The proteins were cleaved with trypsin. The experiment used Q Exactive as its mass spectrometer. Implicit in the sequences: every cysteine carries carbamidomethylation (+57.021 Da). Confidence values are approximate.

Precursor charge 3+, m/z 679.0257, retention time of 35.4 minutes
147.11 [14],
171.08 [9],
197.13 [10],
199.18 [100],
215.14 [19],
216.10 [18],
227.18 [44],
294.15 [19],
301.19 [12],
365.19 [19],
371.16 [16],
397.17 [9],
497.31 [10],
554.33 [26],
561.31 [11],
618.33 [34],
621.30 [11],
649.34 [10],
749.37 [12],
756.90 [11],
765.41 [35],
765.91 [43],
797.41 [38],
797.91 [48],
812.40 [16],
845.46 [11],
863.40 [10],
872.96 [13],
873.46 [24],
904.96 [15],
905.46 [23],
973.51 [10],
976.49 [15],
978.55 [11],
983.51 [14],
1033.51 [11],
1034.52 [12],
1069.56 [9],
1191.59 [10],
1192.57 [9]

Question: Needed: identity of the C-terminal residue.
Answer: Lysine, i.e. K.

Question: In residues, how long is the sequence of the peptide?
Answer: Its length is 19 residues.

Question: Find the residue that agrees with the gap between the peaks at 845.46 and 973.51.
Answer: The residue mass of glutamine (Q) is 128.06, which matches the gap of 128.05.

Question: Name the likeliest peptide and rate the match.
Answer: IITNPSADHLQNIGPVAM[+15.9949]K, 99%

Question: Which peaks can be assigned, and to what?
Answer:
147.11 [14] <y1>,
171.08 [9] <?>,
197.13 [10] <internal-PV>,
199.18 [100] <a2>,
215.14 [19] <internal-IT>,
216.10 [18] <internal-TN>,
227.18 [44] <b2>,
294.15 [19] <y2>,
301.19 [12] <y3-64>,
365.19 [19] <y3>,
371.16 [16] <internal-PSAD>,
397.17 [9] <?>,
497.31 [10] <y5-64>,
554.33 [26] <y6-64>,
561.31 [11] <y5>,
618.33 [34] <y6>,
621.30 [11] <internal-PSADHL>,
649.34 [10] <?>,
749.37 [12] <?>,
756.90 [11] <?>,
765.41 [35] <y15-64(2+)>,
765.91 [43] <y15-64(2+) isotope>,
797.41 [38] <y15(2+)>,
797.91 [48] <y15(2+) isotope>,
812.40 [16] <?>,
845.46 [11] <y8>,
863.40 [10] <?>,
872.96 [13] <y17-64(2+)>,
873.46 [24] <y17-64(2+) isotope>,
904.96 [15] <y17(2+)>,
905.46 [23] <y17(2+) isotope>,
973.51 [10] <y9>,
976.49 [15] <?>,
978.55 [11] <?>,
983.51 [14] <?>,
1033.51 [11] <?>,
1034.52 [12] <?>,
1069.56 [9] <y10-17>,
1191.59 [10] <?>,
1192.57 [9] <?>

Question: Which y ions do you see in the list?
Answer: y1, y2, y3, y5, y6, y8, y9, y15 and y17.

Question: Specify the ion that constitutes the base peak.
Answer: Ion: a2. m/z: 199.18. Corresponds to the first 2 residues (II), charge 1+, minus CO.